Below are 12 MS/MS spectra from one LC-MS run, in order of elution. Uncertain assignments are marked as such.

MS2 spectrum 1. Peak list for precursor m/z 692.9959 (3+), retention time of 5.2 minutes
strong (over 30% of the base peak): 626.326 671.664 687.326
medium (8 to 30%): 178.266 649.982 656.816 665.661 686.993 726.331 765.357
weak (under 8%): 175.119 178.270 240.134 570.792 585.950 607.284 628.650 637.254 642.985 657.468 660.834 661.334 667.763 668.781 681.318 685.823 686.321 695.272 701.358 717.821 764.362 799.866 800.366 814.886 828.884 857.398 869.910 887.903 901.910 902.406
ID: EKPRDQRTEGDSQEM[Oxidation]VR (90%)
Mods: oxidation on M15
Explained intensity: 74%
Bonds covered: 9 of 16
Assigned peaks: 175.119 [y1+] | 240.134 [b2-H2O+] | 570.792 [b9++] | 607.284 [y15+++] | 626.326 [b5+] | 649.982 [y16+++] | 656.816 [b11++] | 671.664 [p-CH4SO+++] | 686.993 [p-H2O+++] | 687.326 [p-NH3+++] | 701.358 [y6-CH4SO+] | 717.821 [y12-NH3++] | 726.331 [y12++] | 764.362 [b13++] | 765.357 [y6+] | 828.884 [b14++] | 901.910 [y15-NH3++] | 902.406 [b15++]

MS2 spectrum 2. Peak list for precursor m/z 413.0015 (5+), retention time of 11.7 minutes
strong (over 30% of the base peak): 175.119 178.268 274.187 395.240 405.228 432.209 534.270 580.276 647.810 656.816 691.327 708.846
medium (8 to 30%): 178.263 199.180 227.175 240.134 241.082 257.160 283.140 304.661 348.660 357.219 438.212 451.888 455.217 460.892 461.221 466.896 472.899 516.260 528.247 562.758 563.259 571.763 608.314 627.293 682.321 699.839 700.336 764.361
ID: EKPRDQRTEGDSQEMVR (90%)
Mods: none
Explained intensity: 52%
Bonds covered: 6 of 16
Assigned peaks: 175.119 [y1+] | 240.134 [b2-H2O+] | 257.160 [y2-NH3+] | 274.187 [y2+] | 304.661 [b5-H2O++] | 405.228 [y3+] | 438.212 [b11+++] | 516.260 [y4-H2O+] | 534.270 [y4+] | 608.314 [b5-H2O+] | 647.810 [b11-H2O++] | 656.816 [b11++] | 691.327 [b12-H2O++] | 700.336 [b12++] | 764.361 [b13++]

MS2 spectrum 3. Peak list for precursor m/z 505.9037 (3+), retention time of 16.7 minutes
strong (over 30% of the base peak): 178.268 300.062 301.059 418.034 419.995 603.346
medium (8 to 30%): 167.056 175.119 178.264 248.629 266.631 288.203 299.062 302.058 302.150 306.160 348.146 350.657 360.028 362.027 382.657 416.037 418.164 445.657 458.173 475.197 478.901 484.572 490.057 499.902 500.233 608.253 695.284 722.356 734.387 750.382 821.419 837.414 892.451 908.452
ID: M[Oxidation]KNSM[Oxidation]ASMSQQLK (75%) or MKNSM[Oxidation]ASM[Oxidation]SQQLK (10%) or other (15%)
Positional isomers that this scan does not fully resolve.
Assigned peaks for the leading candidate: 348.146 [b6++] | 382.657 [b7-H2O++] | 475.197 [int(MSQQ)] | 484.572 [p-CH4SO+++] | 499.902 [p-H2O+++] | 500.233 [p-NH3+++] | 603.346 [y5+] | 695.284 [b6+] | 734.387 [y6+] | 821.419 [y7+] | 892.451 [y8+]

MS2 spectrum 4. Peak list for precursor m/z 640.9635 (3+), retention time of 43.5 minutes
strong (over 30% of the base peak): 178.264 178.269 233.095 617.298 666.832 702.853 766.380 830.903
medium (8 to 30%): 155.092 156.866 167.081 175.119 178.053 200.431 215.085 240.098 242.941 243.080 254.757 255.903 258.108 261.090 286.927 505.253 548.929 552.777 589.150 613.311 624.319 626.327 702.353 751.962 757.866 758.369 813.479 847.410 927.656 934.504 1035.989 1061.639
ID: EMEQAVELC[Carbamidomethyl]GRENEVK (90%)
Mods: carbamidomethylation on C9
Explained intensity: 38%
Bonds covered: 6 of 15
Assigned peaks: 233.095 [a2+] | 243.080 [b2-H2O+] | 261.090 [b2+] | 552.777 [y9++] | 617.298 [y10++] | 666.832 [y11++] | 702.353 [y12++] | 757.866 [y13-NH3++] | 758.369 [y13-NH3++ isotope] | 766.380 [y13++] | 830.903 [y14++]

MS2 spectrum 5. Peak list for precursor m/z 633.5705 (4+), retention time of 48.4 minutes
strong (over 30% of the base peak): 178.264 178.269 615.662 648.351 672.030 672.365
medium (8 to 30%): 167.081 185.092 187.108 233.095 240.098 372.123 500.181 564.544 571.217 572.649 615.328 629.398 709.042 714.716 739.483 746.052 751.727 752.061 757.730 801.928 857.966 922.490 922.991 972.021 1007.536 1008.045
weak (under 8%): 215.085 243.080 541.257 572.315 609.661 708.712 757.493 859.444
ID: EMEQAVELC[Carbamidomethyl]GRENEVKLLVER (90%)
Mods: carbamidomethylation on C9
Explained intensity: 56%
Bonds covered: 8 of 20
Assigned peaks: 233.095 [a2+] | 243.080 [b2-H2O+] | 372.123 [b3-H2O+] | 500.181 [b4-H2O+] | 571.217 [b5-H2O+] | 572.315 [y14+++] | 615.328 [y15+++] | 615.662 [y15+++ isotope] | 629.398 [y5+] | 648.351 [y16+++] | 672.030 [y17+++] | 672.365 [y17+++ isotope] | 714.716 [y18+++] | 739.483 [y6-H2O+] | 757.493 [y6+] | 757.730 [y19+++] | 857.966 [y14++] | 922.490 [y15++] | 922.991 [y15++ isotope] | 972.021 [y16++] | 1007.536 [y17++] | 1008.045 [y17++ isotope]

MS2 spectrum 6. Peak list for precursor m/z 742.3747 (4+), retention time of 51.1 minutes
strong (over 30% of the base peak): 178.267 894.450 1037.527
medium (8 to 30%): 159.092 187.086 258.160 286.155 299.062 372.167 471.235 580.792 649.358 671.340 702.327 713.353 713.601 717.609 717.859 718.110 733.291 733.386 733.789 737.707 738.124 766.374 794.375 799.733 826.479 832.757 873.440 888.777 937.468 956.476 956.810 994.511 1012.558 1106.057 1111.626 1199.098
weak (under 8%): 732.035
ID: VWGQVWHSIQTLKEDC[Carbamidomethyl]NRLQQGQR (90%)
Mods: carbamidomethylation on C16
Explained intensity: 61%
Bonds covered: 11 of 23
Assigned peaks: 159.092 [imm. W] | 258.160 [a2+] | 286.155 [b2+] | 372.167 [int(WGQ)] | 471.235 [b4+] | 702.327 [y11++] | 717.609 [y23++++] | 717.859 [y23++++ isotope] | 718.110 [y23++++ 2nd isotope] | 737.707 [y18+++] | 738.124 [p-NH3++++] | 766.374 [y12++] | 799.733 [y19+++] | 832.757 [y20+++] | 873.440 [y14++] | 888.777 [b22+++] | 894.450 [y22+++] | 937.468 [y15++] | 956.476 [y23+++] | 956.810 [y23+++ isotope] | 1037.527 [y17++] | 1106.057 [y18++] | 1199.098 [y19++]

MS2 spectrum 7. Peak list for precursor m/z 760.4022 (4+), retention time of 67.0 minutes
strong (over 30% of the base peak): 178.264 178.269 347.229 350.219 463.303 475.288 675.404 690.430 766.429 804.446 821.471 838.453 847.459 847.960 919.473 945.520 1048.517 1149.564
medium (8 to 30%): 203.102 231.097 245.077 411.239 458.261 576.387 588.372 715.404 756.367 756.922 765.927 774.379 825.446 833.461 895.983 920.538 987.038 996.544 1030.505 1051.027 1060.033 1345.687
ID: LVHILNMVTGTIHTYPVTEDESLQSLK (99%)
Mods: none
Explained intensity: 86%
Bonds covered: 18 of 26
Assigned peaks: 203.102 [int(TE-CO)] | 231.097 [int(TE)] | 245.077 [int(ED)] | 347.229 [y3+] | 350.219 [b3+] | 411.239 [b7++] | 458.261 [y4-NH3+] | 463.303 [b4+] | 475.288 [y4+] | 576.387 [b5+] | 588.372 [y5+] | 675.404 [y6+] | 690.430 [b6+] | 715.404 [b13++] | 756.922 [b14-H2O++] | 765.927 [b14++] | 766.429 [b14++ isotope] | 804.446 [y7+] | 821.471 [b7+] | 838.453 [b15-H2O++] | 847.459 [b15++] | 847.960 [b15++ isotope] | 895.983 [b16++] | 919.473 [y8+] | 920.538 [b8+] | 945.520 [b17++] | 987.038 [b18-H2O++] | 1030.505 [y9-H2O+] | 1048.517 [y9+] | 1051.027 [y19-H2O++] | 1060.033 [y19++] | 1149.564 [y10+] | 1345.687 [y12+]

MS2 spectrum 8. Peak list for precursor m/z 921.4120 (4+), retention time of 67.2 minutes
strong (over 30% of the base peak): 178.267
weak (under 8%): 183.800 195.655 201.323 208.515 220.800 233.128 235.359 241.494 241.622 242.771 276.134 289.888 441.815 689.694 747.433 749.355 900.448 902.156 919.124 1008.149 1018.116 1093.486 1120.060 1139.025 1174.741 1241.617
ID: none found

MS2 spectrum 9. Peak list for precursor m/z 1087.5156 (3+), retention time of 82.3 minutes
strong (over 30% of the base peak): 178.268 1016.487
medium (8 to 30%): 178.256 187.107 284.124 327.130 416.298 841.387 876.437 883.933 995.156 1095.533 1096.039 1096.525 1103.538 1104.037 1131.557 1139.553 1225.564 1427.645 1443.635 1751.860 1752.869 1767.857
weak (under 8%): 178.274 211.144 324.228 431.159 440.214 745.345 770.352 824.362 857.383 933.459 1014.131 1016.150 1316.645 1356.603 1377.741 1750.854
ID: DVPEGM[Oxidation]QNLAPNDLPLLAMEYC[Carbamidomethyl]QGGDLRK (50%) or DVPEGMQNLAPNDLPLLAM[Oxidation]EYC[Carbamidomethyl]QGGDLRK (25%) or DVPEGMQNLAPNDLP[Oxidation]LLAMEYC[Carbamidomethyl]QGGDLRK (15%) or other (10%)
Positional isomers that this scan does not fully resolve.
Assigned peaks for the leading candidate: 187.107 [a2+] | 416.298 [y3+] | 933.459 [y8+] | 1016.150 [y27+++] | 1095.533 [y19++] | 1096.039 [y19++ isotope] | 1096.525 [y9+] | 1225.564 [y10+] | 1356.603 [y11+] | 1427.645 [y12+] | 1750.854 [y15+] | 1751.860 [y15+ isotope] | 1752.869 [y15+ 2nd isotope]

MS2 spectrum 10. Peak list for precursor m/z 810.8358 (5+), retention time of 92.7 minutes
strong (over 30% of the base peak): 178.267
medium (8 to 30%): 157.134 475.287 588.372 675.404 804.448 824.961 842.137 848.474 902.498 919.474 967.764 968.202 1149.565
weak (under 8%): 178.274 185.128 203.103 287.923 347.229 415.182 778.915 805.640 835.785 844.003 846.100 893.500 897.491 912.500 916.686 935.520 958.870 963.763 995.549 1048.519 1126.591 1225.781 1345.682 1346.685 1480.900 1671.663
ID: ALDDILNLKLVHILNM[Oxidation]VTGTIHTYPVTEDESLQSLK (85%) or other (15%)
Mods: oxidation on M16
Explained intensity: 32%
Bonds covered: 11 of 35
Assigned peaks: 157.134 [a2+] | 185.128 [b2+] | 347.229 [y3+] | 415.182 [b4+] | 475.287 [y4+] | 588.372 [y5+] | 675.404 [y6+] | 804.448 [y7+] | 902.498 [b24+++] | 919.474 [y8+] | 1048.519 [y9+] | 1149.565 [y10+] | 1345.682 [y12+] | 1346.685 [y12+ isotope]

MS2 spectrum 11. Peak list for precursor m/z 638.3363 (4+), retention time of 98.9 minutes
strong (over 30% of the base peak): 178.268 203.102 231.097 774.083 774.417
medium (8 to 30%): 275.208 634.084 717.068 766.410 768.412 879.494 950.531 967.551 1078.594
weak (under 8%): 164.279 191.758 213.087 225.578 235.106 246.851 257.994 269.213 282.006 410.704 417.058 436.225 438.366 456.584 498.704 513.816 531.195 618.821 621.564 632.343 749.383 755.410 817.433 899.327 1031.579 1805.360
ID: TEGDSQEMVRLLLQAIQSFEKK (90%)
Mods: none
Explained intensity: 51%
Bonds covered: 6 of 21
Assigned peaks: 203.102 [a2+] | 213.087 [b2-H2O+] | 231.097 [b2+] | 275.208 [y2+] | 634.084 [p-NH3++++] | 749.383 [y6-NH3+] | 766.410 [y6+] | 774.083 [y20+++] | 774.417 [y20+++ isotope] | 879.494 [y7+] | 950.531 [y8+] | 1078.594 [y9+]

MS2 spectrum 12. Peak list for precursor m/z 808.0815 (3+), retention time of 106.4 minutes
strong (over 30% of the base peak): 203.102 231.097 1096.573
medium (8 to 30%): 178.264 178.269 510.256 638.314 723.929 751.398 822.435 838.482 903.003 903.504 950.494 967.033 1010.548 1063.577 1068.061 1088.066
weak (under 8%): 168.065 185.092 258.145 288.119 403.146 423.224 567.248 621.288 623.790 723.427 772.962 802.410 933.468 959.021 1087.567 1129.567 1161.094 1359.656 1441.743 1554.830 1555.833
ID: TEGDSQEMVRLLLQAIQSFEK (99%)
Mods: none
Explained intensity: 89%
Bonds covered: 18 of 20
Assigned peaks: 203.102 [a2+] | 231.097 [b2+] | 258.145 [y2-H2O+] | 288.119 [b3+] | 403.146 [b4+] | 423.224 [y3+] | 510.256 [y4+] | 567.248 [b10++] | 621.288 [y5-NH3+] | 623.790 [b11++] | 638.314 [y5+] | 723.427 [y12++] | 723.929 [y12++ isotope] | 751.398 [y6+] | 772.962 [y13++] | 802.410 [p-NH3+++] | 822.435 [y7+] | 838.482 [y14++] | 903.003 [y15++] | 903.504 [y15++ isotope] | 933.468 [y8-NH3+] | 950.494 [y8+] | 967.033 [y16++] | 1010.548 [y17++] | 1063.577 [y9+] | 1068.061 [y18++] | 1087.567 [y19-H2O++] | 1088.066 [y19-NH3++] | 1096.573 [y19++] | 1129.567 [b20-H2O++] | 1161.094 [y20++] | 1359.656 [b12+]

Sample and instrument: Species sampled: Homo sapiens. Crosslinking mass spectrometry was used to map how the IKKbeta kinase docks to a peptide from the disordered C-terminal region of IkBalpha that carries a YDDX motif. Monomeric IKKbeta mixed with the IkB peptide was crosslinked with either EDC or BS3, in replicates. Sample details: material: recombinant IKKbeta with IkBalpha peptide. The peptides result from digestion with trypsin. MS used: Orbitrap Fusion Lumos.